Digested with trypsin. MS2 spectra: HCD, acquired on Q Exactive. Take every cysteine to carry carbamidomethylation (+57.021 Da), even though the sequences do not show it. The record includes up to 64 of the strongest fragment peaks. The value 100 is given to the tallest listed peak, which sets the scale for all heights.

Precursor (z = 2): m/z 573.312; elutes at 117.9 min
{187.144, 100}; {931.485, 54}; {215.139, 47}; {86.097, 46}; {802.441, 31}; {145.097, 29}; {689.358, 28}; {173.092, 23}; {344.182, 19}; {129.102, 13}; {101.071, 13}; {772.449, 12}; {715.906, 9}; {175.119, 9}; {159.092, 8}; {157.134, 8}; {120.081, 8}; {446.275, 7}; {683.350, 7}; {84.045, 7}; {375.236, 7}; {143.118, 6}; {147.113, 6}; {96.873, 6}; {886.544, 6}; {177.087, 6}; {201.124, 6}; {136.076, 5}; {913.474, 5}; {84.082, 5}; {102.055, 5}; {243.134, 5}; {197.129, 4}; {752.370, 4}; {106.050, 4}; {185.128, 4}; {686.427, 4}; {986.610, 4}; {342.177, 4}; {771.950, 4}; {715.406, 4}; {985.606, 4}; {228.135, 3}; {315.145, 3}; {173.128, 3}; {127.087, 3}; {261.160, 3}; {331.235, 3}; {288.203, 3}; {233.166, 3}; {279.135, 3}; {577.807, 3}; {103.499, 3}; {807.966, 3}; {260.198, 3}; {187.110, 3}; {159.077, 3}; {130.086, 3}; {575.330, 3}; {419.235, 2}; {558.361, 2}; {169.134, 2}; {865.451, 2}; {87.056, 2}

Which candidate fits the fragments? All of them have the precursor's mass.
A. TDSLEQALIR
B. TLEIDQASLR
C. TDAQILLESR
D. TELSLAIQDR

Option B: TLEIDQASLR. Matches (b and y ions) = 2 for A, 9 for B, 1 for C and 4 for D.

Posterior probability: 0.99
Ion assignments:
187.144: a2
931.485: y8
215.139: b2
86.097: immonium L/I
802.441: y7
689.358: y6
344.182: b3
101.071: immonium Q
175.119: y1
446.275: y4
84.045: immonium E-H2O
375.236: y3
201.124: SL internal
913.474: y8-H2O
102.055: immonium E
243.134: LE internal
197.129: b2-H2O
173.128: SL-CO internal
288.203: y2
159.077: AS internal